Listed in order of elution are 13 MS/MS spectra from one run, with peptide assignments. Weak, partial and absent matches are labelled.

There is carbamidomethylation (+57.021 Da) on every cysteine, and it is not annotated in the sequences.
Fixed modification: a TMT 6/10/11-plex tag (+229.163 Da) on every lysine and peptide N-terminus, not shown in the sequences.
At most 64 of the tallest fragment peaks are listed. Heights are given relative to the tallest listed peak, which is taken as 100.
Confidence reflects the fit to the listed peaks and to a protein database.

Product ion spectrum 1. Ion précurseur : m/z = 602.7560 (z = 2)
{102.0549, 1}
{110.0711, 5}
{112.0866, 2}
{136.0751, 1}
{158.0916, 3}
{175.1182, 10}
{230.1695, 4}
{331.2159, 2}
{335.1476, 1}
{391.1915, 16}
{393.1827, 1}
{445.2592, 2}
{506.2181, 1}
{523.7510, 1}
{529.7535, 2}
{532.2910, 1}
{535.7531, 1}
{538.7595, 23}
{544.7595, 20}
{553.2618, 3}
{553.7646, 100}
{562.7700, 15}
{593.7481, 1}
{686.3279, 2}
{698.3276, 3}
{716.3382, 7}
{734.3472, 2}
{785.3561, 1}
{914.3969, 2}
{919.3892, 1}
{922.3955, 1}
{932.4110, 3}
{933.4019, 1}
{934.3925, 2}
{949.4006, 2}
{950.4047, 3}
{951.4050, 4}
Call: TNSS(ph)DSER - fairly high, 90%; TNS(ph)SDSER - very low, 5%
Ion assignments (first sequence): 102.0549 [imm(E)], 112.0866 [imm(R-17)], 158.0916 [y1-17], 175.1182 [y1], 230.1695 [cleaved tag], 331.2159 [b1], 391.1915 [y3], 445.2592 [b2], 506.2181 [y4], 532.2910 [b3], 553.7646 [precursor-98^2+], 593.7481 [precursor-18^2+], 716.3382 [b5-98], 932.4110 [b7-98]

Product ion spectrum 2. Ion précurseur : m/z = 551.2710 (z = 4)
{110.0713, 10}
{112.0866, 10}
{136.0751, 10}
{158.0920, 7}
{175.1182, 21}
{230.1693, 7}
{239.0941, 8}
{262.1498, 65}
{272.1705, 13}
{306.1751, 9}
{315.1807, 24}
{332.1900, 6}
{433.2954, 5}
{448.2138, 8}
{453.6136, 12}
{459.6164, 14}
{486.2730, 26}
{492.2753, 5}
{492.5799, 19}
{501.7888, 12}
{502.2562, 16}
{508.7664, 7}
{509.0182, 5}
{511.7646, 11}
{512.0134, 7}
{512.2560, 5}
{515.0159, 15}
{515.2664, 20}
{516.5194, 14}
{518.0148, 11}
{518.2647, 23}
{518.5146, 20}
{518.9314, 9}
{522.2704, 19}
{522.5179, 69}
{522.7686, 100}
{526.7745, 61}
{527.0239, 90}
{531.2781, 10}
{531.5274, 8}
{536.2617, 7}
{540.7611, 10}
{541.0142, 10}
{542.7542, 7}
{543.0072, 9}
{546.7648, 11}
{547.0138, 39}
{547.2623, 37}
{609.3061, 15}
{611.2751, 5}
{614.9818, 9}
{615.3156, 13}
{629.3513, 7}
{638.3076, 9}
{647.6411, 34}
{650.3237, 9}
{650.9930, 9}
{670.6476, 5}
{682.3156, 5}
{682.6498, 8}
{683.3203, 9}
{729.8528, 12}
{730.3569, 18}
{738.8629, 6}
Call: SRSS(ph)PPRRPSSSYGESR - low, 55%; S(ph)RSSPPRRPSSSYGESR - very low, 15%; SRS(ph)SPPRRPSSSYGESR - very low, 10%
Ion assignments (first sequence): 112.0866 [imm(R-17)], 136.0751 [imm(Y)], 158.0920 [y1-17], 175.1182 [y1], 230.1693 [cleaved tag], 262.1498 [y2], 315.1807 [b4-98^2+], 448.2138 [y4], 492.5799 [y13^3+], 502.2562 [b11^3+], 526.7745 [precursor-98^4+], 527.0239 [precursor-98^4+ 13C], 546.7648 [precursor-18^4+], 547.0138 [precursor-17^4+], 547.2623 [precursor-17^4+ 13C], 611.2751 [y5], 629.3513 [b4-98], 647.6411 [b15^3+], 729.8528 [y13-17^2+], 730.3569 [y13-17^2+ 13C]

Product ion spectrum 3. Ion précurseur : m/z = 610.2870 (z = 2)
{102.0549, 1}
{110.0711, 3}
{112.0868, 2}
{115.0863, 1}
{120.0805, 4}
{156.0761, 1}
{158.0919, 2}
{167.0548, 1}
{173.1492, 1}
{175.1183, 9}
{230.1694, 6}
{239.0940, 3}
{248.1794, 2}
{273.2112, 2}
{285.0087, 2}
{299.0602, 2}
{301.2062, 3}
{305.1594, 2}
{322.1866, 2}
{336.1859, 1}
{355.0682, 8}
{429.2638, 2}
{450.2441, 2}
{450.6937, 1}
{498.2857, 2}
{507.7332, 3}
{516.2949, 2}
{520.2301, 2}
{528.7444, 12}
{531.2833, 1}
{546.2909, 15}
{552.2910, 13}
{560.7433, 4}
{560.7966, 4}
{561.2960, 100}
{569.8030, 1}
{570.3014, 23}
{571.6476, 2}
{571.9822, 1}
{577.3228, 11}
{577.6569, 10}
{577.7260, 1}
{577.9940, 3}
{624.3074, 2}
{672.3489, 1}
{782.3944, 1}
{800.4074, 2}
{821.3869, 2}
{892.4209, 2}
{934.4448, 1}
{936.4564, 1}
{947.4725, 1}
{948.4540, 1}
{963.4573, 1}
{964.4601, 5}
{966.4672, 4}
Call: AQS(ph)SSQFR - low, 55%; AQSS(ph)SQFR - very low, 25%; AQSSS(ph)QFR - very low, 15%
Ion assignments (first sequence): 112.0868 [imm(R-17)], 120.0805 [imm(F)], 158.0919 [y1-17], 175.1183 [y1], 230.1694 [cleaved tag], 273.2112 [a1], 301.2062 [b1], 305.1594 [y2-17], 322.1866 [y2], 429.2638 [b2], 450.2441 [y3], 498.2857 [b3-98], 561.2960 [precursor-98^2+], 624.3074 [y5], 672.3489 [b5-98], 800.4074 [b6-98], 821.3869 [y7-98], 947.4725 [b7-98]

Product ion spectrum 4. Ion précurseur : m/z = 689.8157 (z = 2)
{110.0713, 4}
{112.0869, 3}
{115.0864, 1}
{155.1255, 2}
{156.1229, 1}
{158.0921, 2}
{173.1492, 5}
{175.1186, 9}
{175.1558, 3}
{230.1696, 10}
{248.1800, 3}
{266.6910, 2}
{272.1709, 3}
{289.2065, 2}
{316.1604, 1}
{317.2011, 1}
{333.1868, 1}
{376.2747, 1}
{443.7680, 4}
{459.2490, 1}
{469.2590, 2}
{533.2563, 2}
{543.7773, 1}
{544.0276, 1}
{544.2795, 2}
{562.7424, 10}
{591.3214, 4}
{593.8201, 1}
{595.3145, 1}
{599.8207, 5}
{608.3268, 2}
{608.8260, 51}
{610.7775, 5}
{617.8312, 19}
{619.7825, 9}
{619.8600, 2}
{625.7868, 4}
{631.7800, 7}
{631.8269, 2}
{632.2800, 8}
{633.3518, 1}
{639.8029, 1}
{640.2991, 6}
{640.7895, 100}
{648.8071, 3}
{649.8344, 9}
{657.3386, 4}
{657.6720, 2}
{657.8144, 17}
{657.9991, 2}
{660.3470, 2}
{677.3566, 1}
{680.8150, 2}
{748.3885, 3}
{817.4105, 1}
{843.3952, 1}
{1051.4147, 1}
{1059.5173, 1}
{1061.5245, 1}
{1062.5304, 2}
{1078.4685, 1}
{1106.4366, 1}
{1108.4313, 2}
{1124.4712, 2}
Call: SM(ox)S(ph)ASSGLGTR - fairly high, 85%
Ion assignments: 112.0869 [imm(R-17)], 158.0921 [y1-17], 175.1186 [y1], 230.1696 [cleaved tag], 289.2065 [a1], 316.1604 [y3-17], 317.2011 [b1], 333.1868 [y3], 533.2563 [b3-98], 657.8144 [precursor-64^2+], 677.3566 [y7], 748.3885 [y8], 817.4105 [y9-98]

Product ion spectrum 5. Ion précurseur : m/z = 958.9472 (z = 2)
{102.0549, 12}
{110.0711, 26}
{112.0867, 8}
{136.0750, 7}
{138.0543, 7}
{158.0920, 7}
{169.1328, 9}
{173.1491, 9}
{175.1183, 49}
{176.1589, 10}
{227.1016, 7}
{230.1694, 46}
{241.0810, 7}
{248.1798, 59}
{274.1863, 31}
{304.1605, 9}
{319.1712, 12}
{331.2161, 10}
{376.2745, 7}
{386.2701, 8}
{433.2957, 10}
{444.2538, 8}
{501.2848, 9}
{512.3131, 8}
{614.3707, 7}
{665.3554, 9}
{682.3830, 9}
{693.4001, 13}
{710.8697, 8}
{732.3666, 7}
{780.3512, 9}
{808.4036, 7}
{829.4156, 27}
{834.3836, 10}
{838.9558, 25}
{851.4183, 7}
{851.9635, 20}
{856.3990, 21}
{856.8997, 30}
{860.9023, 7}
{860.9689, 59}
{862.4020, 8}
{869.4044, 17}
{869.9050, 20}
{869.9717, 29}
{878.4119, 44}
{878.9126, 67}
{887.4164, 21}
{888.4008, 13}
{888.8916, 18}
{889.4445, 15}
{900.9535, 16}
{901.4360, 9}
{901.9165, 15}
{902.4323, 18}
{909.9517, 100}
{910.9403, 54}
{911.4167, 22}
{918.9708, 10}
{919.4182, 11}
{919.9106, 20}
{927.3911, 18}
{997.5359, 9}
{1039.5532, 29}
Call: RGS(ph)TS(ph)PLPPPAYER - medium, 80%; RGST(ph)S(ph)PLPPPAYER - very low, 10%; RGS(ph)T(ph)SPLPPPAYER - very low, 10%
Ion assignments (first sequence): 102.0549 [imm(E)], 112.0867 [imm(R-17)], 136.0750 [imm(Y)], 158.0920 [y1-17], 175.1183 [y1], 230.1694 [cleaved tag], 304.1605 [y2], 386.2701 [b1], 512.3131 [b3-98], 732.3666 [y6], 780.3512 [b5-98], 829.4156 [y7], 909.9517 [precursor-98^2+], 1039.5532 [y9]

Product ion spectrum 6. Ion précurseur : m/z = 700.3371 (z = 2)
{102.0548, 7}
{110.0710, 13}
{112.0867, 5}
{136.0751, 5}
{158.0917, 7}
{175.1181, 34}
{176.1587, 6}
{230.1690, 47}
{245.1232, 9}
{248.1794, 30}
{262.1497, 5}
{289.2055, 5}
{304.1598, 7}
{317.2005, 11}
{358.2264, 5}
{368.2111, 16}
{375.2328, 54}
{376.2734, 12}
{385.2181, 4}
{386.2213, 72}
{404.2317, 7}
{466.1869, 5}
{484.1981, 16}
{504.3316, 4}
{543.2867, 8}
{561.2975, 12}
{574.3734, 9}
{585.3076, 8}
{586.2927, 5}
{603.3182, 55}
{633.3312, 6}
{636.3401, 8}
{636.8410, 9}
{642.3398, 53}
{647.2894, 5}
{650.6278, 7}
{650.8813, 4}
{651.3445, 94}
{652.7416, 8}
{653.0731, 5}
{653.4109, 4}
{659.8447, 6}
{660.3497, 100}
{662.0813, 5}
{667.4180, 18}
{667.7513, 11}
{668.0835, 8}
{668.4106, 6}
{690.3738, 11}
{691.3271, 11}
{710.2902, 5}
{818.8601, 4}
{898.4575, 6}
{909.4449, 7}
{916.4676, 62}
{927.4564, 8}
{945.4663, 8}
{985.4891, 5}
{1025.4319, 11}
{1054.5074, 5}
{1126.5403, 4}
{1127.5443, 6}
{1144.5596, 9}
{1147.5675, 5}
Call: SS(ph)PESLDLSR - high, 99%
Ion assignments: 102.0548 [imm(E)], 112.0867 [imm(R-17)], 158.0917 [y1-17], 175.1181 [y1], 230.1690 [cleaved tag], 245.1232 [y2-17], 262.1497 [y2], 289.2055 [a1], 317.2005 [b1], 375.2328 [y3], 386.2213 [b2-98], 466.1869 [b2-18], 484.1981 [b2], 651.3445 [precursor-98^2+], 690.3738 [y6], 691.3271 [precursor-18^2+], 710.2902 [b4], 898.4575 [y8-18], 916.4676 [y8], 927.4564 [b7-98], 985.4891 [y9-98], 1025.4319 [b7]

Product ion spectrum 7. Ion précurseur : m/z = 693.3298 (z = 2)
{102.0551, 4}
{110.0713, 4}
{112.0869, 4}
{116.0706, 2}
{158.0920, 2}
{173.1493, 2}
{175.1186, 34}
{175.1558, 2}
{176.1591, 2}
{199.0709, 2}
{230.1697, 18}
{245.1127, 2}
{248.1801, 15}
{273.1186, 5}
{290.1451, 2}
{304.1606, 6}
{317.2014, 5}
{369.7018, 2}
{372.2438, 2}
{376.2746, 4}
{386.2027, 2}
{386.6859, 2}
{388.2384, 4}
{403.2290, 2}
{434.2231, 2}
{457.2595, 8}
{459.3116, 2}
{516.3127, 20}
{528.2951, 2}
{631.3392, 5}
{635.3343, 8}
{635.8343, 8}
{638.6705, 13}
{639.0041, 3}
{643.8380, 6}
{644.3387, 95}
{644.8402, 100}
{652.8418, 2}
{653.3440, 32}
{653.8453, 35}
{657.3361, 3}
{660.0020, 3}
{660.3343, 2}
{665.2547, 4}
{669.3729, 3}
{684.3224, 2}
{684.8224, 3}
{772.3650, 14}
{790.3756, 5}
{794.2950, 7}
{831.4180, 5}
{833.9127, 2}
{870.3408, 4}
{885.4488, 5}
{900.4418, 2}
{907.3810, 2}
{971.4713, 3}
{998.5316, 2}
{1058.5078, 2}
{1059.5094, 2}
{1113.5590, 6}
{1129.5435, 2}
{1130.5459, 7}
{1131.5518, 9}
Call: SAS(ph)AEDLLDR - high, 99%
Ion assignments: 102.0551 [imm(E)], 112.0869 [imm(R-17)], 158.0920 [y1-17], 175.1186 [y1], 230.1697 [cleaved tag], 273.1186 [y2-17], 290.1451 [y2], 317.2014 [b1], 386.2027 [y3-17], 388.2384 [b2], 403.2290 [y3], 457.2595 [b3-98], 516.3127 [y4], 528.2951 [b4-98], 631.3392 [y5], 644.3387 [precursor-98^2+], 644.8402 [precursor-98^2+ 13C], 657.3361 [b5-98], 684.3224 [precursor-18^2+], 684.8224 [precursor-18^2+ 13C], 772.3650 [b6-98], 831.4180 [y7], 870.3408 [b6], 885.4488 [b7-98], 900.4418 [y8-98], 971.4713 [y9-98], 998.5316 [b8-98], 1113.5590 [b9-98]

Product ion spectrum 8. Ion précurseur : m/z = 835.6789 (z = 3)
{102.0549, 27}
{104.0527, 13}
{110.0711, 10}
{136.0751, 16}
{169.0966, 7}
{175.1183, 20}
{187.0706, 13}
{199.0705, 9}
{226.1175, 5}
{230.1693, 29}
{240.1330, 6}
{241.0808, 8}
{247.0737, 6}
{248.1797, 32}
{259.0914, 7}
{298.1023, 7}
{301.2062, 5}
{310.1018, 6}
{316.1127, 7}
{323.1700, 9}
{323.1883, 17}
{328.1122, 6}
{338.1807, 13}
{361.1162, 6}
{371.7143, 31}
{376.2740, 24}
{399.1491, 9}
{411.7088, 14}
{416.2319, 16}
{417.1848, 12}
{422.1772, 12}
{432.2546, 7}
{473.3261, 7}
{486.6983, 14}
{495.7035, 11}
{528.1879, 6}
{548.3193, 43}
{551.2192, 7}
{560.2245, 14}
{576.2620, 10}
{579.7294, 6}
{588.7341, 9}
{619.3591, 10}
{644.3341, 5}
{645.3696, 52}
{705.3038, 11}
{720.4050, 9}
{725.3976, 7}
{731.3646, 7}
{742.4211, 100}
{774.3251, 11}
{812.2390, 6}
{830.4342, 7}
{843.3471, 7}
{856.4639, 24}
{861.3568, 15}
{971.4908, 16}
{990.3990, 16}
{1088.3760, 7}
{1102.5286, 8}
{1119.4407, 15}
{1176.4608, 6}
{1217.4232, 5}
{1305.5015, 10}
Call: ADCES(ph)SEEGEMDNPPPIYR - medium, 80%; ADCESS(ph)EEGEMDNPPPIYR - very low, 20%
Ion assignments (first sequence): 102.0549 [imm(E)], 104.0527 [imm(M)], 136.0751 [imm(Y)], 175.1183 [y1], 187.0706 [internal EG], 230.1693 [cleaved tag], 241.0808 [internal EE-18], 247.0737 [internal MD], 259.0914 [internal EE], 298.1023 [internal EEG-18], 301.2062 [b1], 316.1127 [internal EEG], 323.1883 [y5^2+], 338.1807 [y2], 361.1162 [internal MDN], 371.7143 [y6^2+], 416.2319 [b2], 548.3193 [y4], 576.2620 [b3], 645.3696 [y5], 705.3038 [b4], 725.3976 [y6-17], 742.4211 [y6], 774.3251 [b5-98], 856.4639 [y7], 861.3568 [b6-98], 971.4908 [y8], 990.3990 [b7-98], 1088.3760 [b7], 1102.5286 [y9], 1119.4407 [b8-98], 1176.4608 [b9-98], 1217.4232 [b8], 1305.5015 [b10-98]

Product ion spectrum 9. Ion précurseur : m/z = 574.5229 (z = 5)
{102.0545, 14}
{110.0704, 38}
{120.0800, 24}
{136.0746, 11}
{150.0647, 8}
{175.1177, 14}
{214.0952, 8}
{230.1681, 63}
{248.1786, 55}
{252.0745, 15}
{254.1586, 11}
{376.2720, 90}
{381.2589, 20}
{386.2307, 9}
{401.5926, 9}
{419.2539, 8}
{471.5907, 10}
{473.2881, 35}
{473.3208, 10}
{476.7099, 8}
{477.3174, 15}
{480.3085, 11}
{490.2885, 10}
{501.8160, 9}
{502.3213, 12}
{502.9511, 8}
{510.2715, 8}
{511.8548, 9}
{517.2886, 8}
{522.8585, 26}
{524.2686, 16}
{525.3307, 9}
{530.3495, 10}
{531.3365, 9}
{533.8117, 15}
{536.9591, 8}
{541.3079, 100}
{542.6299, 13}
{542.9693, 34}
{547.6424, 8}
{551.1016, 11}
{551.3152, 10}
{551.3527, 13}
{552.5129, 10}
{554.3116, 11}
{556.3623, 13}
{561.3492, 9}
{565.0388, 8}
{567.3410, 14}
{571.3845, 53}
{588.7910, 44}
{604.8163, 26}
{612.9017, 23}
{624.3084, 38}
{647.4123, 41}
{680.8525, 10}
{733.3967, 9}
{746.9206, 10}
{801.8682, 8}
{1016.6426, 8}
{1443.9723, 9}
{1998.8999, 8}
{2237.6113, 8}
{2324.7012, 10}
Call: LHSPPDGNEALVST(ph)PPKLTK - fairly high, 95%; LHSPPDGNEALVS(ph)TPPKLTK - very low, 5%
Ion assignments (first sequence): 102.0545 [imm(E)], 110.0704 [imm(H)], 230.1681 [cleaved tag], 376.2720 [y1], 381.2589 [y6^3+], 477.3174 [y2], 480.3085 [b2], 522.8585 [y5^2+], 524.2686 [b8^2+], 567.3410 [b3], 571.3845 [y6^2+], 588.7910 [b9^2+], 612.9017 [y7-98^2+], 624.3084 [b10^2+], 680.8525 [b11^2+]

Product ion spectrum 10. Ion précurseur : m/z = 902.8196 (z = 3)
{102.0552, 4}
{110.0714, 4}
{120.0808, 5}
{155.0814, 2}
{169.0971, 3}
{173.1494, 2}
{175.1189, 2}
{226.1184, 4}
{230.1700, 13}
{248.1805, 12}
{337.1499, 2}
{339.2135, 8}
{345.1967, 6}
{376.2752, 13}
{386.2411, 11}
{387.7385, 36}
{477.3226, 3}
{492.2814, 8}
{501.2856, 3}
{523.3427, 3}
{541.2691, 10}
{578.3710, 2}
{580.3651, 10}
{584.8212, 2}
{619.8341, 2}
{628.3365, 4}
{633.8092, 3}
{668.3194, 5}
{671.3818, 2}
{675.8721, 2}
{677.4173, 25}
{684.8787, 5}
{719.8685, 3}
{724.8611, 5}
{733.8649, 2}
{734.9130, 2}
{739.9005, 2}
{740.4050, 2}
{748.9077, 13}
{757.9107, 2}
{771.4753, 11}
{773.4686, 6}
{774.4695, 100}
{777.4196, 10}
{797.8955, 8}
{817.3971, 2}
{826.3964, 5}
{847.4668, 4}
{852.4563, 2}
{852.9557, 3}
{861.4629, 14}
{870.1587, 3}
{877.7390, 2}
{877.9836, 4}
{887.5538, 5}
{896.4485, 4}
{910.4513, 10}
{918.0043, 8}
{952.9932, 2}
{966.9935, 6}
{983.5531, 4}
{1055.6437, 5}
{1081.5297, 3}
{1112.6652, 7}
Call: DKS(ph)PDGQSLQGPALPPGFK - high, 99%
Ion assignments: 120.0808 [imm(F)], 155.0814 [internal GP], 169.0971 [internal PA], 226.1184 [internal GPA], 230.1700 [cleaved tag], 339.2135 [y4^2+], 345.1967 [b1], 376.2752 [y1], 386.2411 [b3-98^2+], 387.7385 [y5^2+], 492.2814 [b5-98^2+], 523.3427 [y2], 541.2691 [b5^2+], 580.3651 [y3], 584.8212 [b7-98^2+], 628.3365 [b8-98^2+], 633.8092 [b7^2+], 668.3194 [b8-18^2+], 677.4173 [y4], 684.8787 [b9-98^2+], 724.8611 [b9-18^2+], 733.8649 [b9^2+], 748.9077 [b10-98^2+], 771.4753 [b3-98], 774.4695 [y5], 777.4196 [b11-98^2+], 797.8955 [b10^2+], 817.3971 [b11-18^2+], 861.4629 [b13-98^2+], 870.1587 [precursor-98^3+], 887.5538 [y6], 910.4513 [b13^2+], 918.0043 [b14-98^2+], 966.9935 [b14^2+], 983.5531 [b5-98], 1055.6437 [y8], 1081.5297 [b5], 1112.6652 [y9]

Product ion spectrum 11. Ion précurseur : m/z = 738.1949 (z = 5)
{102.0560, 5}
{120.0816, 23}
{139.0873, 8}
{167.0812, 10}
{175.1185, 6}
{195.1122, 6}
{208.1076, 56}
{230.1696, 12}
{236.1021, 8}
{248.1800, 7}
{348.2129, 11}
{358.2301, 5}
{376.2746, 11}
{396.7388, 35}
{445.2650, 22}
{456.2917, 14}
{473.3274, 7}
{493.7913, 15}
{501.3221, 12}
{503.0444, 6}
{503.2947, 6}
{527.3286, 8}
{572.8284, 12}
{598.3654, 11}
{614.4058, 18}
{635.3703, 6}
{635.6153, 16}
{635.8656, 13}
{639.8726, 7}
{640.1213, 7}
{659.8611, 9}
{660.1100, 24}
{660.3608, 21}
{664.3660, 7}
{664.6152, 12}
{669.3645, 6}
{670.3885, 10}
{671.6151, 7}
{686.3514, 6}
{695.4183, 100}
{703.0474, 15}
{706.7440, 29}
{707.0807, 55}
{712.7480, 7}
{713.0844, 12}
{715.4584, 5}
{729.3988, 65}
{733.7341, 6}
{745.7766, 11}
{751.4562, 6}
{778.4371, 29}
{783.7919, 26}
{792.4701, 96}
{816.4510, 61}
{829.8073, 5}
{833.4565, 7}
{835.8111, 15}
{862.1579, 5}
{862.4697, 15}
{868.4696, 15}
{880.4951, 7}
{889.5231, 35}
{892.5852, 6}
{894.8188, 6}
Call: LTGITESGRPFS(ph)PPKLLNSS(ph)PPPPAAPLAR - medium, 75%; LTGITESGRPFS(ph)PPKLLNS(ph)SPPPPAAPLAR - very low, 15%
Ion assignments (first sequence): 102.0560 [imm(E)], 120.0816 [imm(F)], 175.1185 [y1], 195.1122 [internal PP], 230.1696 [cleaved tag], 348.2129 [y7^2+], 396.7388 [y8^2+], 445.2650 [y9^2+], 456.2917 [y4], 473.3274 [a3], 493.7913 [y10^2+], 501.3221 [b3], 527.3286 [y5], 572.8284 [b9^2+], 598.3654 [y6], 614.4058 [b4], 695.4183 [y7], 703.0474 [b15^3+], 715.4584 [b5], 729.3988 [b12-98^2+], 778.4371 [b17^3+], 792.4701 [y8], 816.4510 [b18^3+], 889.5231 [y9], 892.5852 [internal PPKLLN]

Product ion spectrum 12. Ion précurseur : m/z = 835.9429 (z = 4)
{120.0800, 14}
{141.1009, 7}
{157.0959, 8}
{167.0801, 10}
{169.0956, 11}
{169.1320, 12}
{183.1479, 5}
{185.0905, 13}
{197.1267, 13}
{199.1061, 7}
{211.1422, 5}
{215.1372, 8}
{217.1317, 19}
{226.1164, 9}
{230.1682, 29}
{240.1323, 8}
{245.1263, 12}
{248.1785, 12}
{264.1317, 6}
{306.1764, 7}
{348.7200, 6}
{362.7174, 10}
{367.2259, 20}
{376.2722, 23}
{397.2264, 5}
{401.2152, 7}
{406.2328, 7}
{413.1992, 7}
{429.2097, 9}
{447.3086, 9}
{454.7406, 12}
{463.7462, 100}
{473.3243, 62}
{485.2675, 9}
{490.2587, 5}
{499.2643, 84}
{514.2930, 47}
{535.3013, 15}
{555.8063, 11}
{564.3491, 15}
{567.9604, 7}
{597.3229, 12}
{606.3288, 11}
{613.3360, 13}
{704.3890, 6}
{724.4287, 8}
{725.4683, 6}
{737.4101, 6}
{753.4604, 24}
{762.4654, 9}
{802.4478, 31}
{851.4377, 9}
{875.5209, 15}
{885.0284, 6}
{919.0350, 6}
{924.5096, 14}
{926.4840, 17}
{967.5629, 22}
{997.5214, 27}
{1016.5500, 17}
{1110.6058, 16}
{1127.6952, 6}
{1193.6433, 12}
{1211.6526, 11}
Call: HFPLSDALTPSPFPVLS(ph)PKMS(ph)PK - high, 99%
Ion assignments: 120.0800 [imm(F)], 157.0959 [internal PS-28], 167.0801 [internal PS-18], 169.1320 [internal PV-28], 183.1479 [internal PL-28], 185.0905 [internal PS], 197.1267 [internal PV], 199.1061 [internal TP], 211.1422 [internal PL], 215.1372 [internal LT], 217.1317 [internal FP-28], 230.1682 [cleaved tag], 245.1263 [internal FP], 306.1764 [b3^2+], 362.7174 [b4^2+], 367.2259 [b1], 376.2722 [y1], 397.2264 [b5-18^2+], 406.2328 [b5^2+], 413.1992 [internal PLSD], 429.2097 [internal PSPF], 454.7406 [b6-18^2+], 463.7462 [b6^2+], 473.3243 [y2], 490.2587 [b7-18^2+], 499.2643 [b7^2+], 514.2930 [b2], 555.8063 [b8^2+], 564.3491 [y6-98^2+], 567.9604 [y10^3+], 597.3229 [b9-18^2+], 606.3288 [b9^2+], 613.3360 [y6^2+], 704.3890 [y8-98^2+], 724.4287 [b4], 802.4478 [y10-98^2+], 851.4377 [y10^2+], 924.5096 [y12-98^2+], 926.4840 [b6], 997.5214 [b7], 1016.5500 [y14-98^2+], 1110.6058 [b8], 1127.6952 [y6-98], 1193.6433 [b9-18], 1211.6526 [b9]

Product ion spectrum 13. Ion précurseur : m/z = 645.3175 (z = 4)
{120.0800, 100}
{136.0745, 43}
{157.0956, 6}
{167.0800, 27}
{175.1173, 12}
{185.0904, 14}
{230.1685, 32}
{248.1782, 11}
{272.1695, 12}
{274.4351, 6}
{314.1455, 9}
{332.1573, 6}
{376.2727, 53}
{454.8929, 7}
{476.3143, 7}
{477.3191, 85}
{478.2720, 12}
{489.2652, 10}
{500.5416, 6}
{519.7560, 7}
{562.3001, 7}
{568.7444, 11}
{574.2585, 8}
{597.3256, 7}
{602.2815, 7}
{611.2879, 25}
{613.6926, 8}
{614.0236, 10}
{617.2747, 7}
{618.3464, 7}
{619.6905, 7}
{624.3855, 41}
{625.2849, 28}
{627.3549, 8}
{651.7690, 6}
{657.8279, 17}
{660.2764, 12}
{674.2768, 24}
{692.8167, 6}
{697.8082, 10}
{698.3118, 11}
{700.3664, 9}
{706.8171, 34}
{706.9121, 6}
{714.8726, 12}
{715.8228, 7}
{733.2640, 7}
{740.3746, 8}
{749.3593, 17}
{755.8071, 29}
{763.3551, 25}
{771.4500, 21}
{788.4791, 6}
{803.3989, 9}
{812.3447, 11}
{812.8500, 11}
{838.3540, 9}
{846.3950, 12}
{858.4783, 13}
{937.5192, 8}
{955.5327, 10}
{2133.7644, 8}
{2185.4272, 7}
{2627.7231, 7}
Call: T(ph)DSRS(ph)PGSGIYLPSFFTK - low, 45%; TDS(ph)RS(ph)PGSGIYLPSFFTK - very low, 25%; T(ph)DS(ph)RSPGSGIYLPSFFTK - very low, 10%; TDSRS(ph)PGS(ph)GIYLPSFFTK - very low, 10%
Ion assignments (first sequence): 120.0800 [imm(F)], 136.0745 [imm(Y)], 157.0956 [internal PS-28], 167.0800 [internal PS-18], 185.0904 [internal PS], 230.1685 [cleaved tag], 314.1455 [internal PSF-18], 332.1573 [internal PSF], 376.2727 [y1], 477.3191 [y2], 478.2720 [y6^2+], 568.7444 [b9-98^2+], 624.3855 [y3], 625.2849 [b10-98^2+], 674.2768 [b10^2+], 706.8171 [b11-98^2+], 755.8071 [b11^2+], 763.3551 [b12-98^2+], 771.4500 [y4], 812.3447 [b12^2+], 812.8500 [b12^2+ 13C], 838.3540 [b5-98], 858.4783 [y5], 937.5192 [y6-18], 955.5327 [y6]

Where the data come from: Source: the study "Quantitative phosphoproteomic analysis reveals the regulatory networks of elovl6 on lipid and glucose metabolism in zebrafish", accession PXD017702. Sample organism: Danio rerio. The study asks how loss of the fatty acid elongase elovl6 rewires lipid and glucose metabolism in zebrafish liver. Livers of wild-type and elovl6 knockout fish (three fish pooled per sample, three samples per genotype) were analysed by transcriptomics, TMT proteomics and TMT phosphoproteomics. These runs are high-pH fractions of one TMT-labelled, phosphopeptide-enriched pool holding both genotypes. Experimental condition: material: liver; extract: IMAC phosphopeptide enrichment; tmt mix: wild type and elovl6 knockout livers. Peptides were generated by digestion with trypsin. Acquisition: HCD on Q Exactive Plus.